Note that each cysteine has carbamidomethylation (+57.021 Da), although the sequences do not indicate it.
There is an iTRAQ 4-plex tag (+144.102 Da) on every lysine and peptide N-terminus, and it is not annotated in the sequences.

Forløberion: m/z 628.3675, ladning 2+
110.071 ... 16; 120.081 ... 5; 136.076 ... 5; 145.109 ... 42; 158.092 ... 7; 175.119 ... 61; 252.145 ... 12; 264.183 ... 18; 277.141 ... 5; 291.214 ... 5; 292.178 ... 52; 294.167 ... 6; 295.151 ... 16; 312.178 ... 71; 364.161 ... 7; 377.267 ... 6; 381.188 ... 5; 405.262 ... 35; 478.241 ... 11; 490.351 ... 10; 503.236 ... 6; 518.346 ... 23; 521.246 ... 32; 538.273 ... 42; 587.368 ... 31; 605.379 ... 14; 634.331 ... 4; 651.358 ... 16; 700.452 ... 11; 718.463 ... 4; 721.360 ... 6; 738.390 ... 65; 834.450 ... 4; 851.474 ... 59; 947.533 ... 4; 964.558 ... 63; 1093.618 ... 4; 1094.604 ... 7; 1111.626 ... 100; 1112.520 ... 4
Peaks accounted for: y1 +R 175.119, y2 +H 312.178, y4 +PE 538.273, y5 +L 651.358, y6 +S 738.390, y7 +L 851.474, y8 +L 964.558, b1 +F 292.178, b2 +L 405.262, b3 +L 518.346, b4 +S 605.379, b5 +L 718.463, y1-NH3 158.092, y2-H2O 294.167, y2-NH3 295.151, y4-NH3 521.246, y5-NH3 634.331, y6-NH3 721.360, y7-NH3 834.450, y8-NH3 947.533, b4-H2O 587.368, b5-H2O 700.452, a1 264.183, a2 377.267, a3 490.351, internal PEH 364.161, imm(H) 110.071, imm(F) 120.081, whole tag 145.109
Interpretation: FLLSLPEHR
Confidence: very high, 99%
Mods: only the fixed ones | Share of listed intensity explained: 82% | Residues whose order the peaks leave open: P6-E7

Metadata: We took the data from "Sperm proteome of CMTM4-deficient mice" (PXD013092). Source species: Mus musculus. Sample details: material: sperm; itraq mix: Cmtm4 knockout and wild type. Proteins were digested with trypsin. Measurements were performed with Q Exactive as the instrument.